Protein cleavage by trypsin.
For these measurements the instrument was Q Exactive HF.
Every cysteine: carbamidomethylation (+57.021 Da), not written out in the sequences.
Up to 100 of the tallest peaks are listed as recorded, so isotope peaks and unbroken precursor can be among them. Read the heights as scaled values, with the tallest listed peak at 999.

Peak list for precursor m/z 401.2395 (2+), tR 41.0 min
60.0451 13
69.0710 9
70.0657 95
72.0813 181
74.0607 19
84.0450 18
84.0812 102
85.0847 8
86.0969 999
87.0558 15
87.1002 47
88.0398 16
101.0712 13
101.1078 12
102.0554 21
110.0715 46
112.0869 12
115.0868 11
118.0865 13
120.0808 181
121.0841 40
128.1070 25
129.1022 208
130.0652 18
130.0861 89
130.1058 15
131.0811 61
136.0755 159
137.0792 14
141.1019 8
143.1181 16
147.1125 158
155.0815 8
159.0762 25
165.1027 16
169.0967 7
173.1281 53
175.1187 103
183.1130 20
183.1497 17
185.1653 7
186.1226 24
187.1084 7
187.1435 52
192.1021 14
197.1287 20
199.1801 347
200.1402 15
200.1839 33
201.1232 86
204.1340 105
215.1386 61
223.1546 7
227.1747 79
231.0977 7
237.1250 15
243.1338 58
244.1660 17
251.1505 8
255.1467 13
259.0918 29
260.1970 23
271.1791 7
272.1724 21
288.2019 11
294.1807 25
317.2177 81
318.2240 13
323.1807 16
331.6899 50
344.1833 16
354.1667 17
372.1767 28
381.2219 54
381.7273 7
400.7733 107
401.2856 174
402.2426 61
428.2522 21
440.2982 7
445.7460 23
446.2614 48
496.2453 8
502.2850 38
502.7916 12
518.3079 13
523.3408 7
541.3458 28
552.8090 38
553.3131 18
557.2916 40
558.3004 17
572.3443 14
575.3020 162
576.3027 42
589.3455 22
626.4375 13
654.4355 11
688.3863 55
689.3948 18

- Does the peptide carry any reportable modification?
  Modifications to report: none.

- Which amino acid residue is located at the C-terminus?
  K = lysine.

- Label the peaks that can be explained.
  imm E-H2O 84.0450, imm K-NH3 84.0812, imm K-NH3 iso1 85.0847, imm L/I 86.0969, imm L/I iso1 87.1002, imm K 101.1078, imm E 102.0554, y1-H2O 129.1022, y1-NH3 130.0861, y1-H2O iso1 130.1058, y1 147.1125, y2-H2O 186.1226, y2-NH3 187.1084, a2 199.1801, a2 iso1 200.1839, y2 204.1340, int LE-CO 215.1386, b2 227.1747, int EE-CO 231.0977, int LE 243.1338, int EE 259.0918, y3 317.2177, y3 iso1 318.2240, int LEE-H2O 354.1667, int LEE 372.1767, y4-H2O 428.2522, y4 446.2614, y5-H2O 557.2916, y5 575.3020, y5 iso1 576.3027, y6 688.3863, y6 iso1 689.3948

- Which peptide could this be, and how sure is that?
  LLEELGK
Assignment confidence: very likely, 95%
Could also be: none close